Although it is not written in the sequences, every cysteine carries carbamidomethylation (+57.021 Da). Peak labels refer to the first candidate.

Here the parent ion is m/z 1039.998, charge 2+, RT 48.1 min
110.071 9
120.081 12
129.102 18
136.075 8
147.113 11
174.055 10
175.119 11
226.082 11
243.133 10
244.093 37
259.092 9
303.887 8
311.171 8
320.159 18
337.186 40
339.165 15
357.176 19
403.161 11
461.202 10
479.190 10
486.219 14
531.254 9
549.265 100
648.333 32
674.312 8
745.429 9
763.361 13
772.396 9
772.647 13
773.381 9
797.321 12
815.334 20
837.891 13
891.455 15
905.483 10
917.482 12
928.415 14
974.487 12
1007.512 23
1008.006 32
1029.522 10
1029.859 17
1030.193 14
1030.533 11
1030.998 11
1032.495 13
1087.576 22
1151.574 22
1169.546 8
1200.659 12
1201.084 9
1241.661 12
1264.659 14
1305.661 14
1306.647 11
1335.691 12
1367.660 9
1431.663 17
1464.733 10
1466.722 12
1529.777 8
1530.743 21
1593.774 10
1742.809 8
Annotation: y1 +K at 147.113; y2 +W[Trp->Kynurenin] at 337.186; y4 +PD at 549.265; y5 +V at 648.333; y6 +D at 763.361; y7 +K at 891.455; y9 +IM[Oxidation] at 1151.574; y10 +I at 1264.659; y11 +A at 1335.691; y12 +E at 1464.733; y13 +E at 1593.774; b2 +EN at 244.093; b3 +L at 357.176; b4 +E at 486.219; b7 +EEA at 815.334; b8 +I at 928.415; b12 at 1431.663; b13 +V at 1530.743; b15 +PD at 1742.809; y1-H2O at 129.102; y2-NH3 at 320.159; y4-H2O at 531.254; y8-CH4SO at 974.487; y9-CH4SO at 1087.576; y10-CH4SO at 1200.659; y13-CH4SO at 1529.777; b2-H2O at 226.082; b3-H2O at 339.165; b12-CH4SO at 1367.660; p-CH4SO^2+ at 1008.006; p-H2O^2+ at 1030.998; int LE at 243.133; int EE at 259.092; int PDW[Trp->Kynurenin] at 403.161
Peptide: ENLEEEAIIM[Oxidation]KDVPDW[Trp->Kynurenin]K
Assignment confidence: 0.90
Lower-ranked matches: none
PTMs: oxidation on M10 and oxidation to kynurenine on W16
Formula: C90H143N21O33S
Matched intensity: 66%
Bond coverage: 13 of 16
From protein: NADH dehydrogenase [ubiquinone] 1 alpha subcomplex subunit 13 (NDUFA13, Q9P0J0)
Taxon: Homo sapiens
Measured neutral mass: 2077.981 Da
Order not fixed by the main ion series: E1-N2, I9-M10, P14-D15

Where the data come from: Organism of origin: Homo sapiens. The digestion used trypsin. Fragmentation by HCD; spectra measured on Q Exactive.